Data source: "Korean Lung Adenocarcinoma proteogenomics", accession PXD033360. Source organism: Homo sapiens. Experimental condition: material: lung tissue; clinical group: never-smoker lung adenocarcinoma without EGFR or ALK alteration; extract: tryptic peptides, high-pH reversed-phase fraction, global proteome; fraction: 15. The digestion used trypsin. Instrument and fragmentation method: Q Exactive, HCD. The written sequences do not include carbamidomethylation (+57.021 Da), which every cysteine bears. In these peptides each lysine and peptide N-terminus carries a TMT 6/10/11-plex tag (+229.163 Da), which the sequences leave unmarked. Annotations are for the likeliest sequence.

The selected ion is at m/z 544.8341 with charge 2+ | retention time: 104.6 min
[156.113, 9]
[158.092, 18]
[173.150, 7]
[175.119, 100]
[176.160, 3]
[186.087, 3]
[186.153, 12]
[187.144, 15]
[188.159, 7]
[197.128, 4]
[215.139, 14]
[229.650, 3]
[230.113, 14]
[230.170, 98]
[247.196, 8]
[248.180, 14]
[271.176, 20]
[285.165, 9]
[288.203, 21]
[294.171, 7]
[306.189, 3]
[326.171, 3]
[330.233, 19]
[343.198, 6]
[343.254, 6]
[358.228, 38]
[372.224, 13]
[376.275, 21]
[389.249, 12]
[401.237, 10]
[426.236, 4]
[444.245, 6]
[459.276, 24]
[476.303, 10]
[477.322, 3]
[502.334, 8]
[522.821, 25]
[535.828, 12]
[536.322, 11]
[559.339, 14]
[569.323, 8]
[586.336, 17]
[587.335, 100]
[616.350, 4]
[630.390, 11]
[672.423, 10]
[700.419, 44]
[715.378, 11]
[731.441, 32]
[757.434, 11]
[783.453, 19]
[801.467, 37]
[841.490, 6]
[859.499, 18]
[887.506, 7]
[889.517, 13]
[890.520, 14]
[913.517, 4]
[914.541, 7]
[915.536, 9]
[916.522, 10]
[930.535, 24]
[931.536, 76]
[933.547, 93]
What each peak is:
mz,ion
158.092,y1-17
175.119,y1
187.144,int IT-28
197.128,int IT-18
215.139,int IT
230.113,int TQ
230.170,intact tag
271.176,y2-17
288.203,y2
330.233,a1
343.198,int TQI
358.228,b1
372.224,y3-17
389.249,y3
444.245,int TQIT
459.276,b2
502.334,y4
535.828,precursor-18(2+)
536.322,precursor-17(2+)
559.339,a3
569.323,b3-18
587.335,b3
630.390,y5
672.423,a4
700.419,b4
731.441,y6
783.453,b5-18
801.467,b5
First choice: QTQITLR, probability 0.99
Mods: only the fixed ones; Chemical formula: C44[13C]4H86N13[15N]O14; Monoisotopic mass: 1087.6552 Da; Backbone bonds with an ion: 6 of 6; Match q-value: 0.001